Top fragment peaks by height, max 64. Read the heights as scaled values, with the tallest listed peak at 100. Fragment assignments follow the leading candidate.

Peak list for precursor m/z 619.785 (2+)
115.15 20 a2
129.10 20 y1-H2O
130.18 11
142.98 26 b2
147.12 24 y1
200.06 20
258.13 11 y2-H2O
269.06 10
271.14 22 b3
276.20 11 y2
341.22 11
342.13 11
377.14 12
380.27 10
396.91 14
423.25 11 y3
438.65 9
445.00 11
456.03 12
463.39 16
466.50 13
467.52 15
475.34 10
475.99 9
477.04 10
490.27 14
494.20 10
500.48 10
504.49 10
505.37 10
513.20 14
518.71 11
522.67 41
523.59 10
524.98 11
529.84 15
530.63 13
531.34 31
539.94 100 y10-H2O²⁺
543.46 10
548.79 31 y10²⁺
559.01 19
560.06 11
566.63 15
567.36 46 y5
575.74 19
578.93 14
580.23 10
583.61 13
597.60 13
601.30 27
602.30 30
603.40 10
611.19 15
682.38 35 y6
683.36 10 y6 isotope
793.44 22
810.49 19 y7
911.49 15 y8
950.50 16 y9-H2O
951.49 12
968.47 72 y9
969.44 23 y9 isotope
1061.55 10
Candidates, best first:
1. AAQGTQDGSFEK - almost certain
Matched intensity: 44%; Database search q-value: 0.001; From protein: Uncharacterized protein (BK022_04905, A0A1S1PA94); Taxon: Methylorubrum extorquens

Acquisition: The origin of the sample is Methylorubrum extorquens PA1. Digest: trypsin. Fragmentation by HCD; spectra measured on Orbitrap Fusion. Fragment masses are of low resolution, good to about 0.5 m/z.